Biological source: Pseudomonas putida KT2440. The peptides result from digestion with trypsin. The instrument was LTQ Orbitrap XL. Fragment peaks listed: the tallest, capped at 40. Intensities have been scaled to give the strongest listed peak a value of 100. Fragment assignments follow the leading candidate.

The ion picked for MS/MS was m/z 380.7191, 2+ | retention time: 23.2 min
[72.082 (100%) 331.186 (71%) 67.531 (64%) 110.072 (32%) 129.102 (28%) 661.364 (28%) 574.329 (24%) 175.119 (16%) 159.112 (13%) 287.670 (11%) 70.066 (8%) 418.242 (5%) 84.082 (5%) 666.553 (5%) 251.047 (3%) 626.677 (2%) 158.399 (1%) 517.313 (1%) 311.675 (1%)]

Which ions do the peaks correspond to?
V immonium = 72.082; K-NH3 immonium = 84.082; a2 = 159.112; y1 = 175.119; y5++ = 287.670; y6++ = 331.186; y3 = 418.242; y4 = 517.313; y5 = 574.329; y6 = 661.364

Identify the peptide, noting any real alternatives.
VSGVKDR (confidence 99%)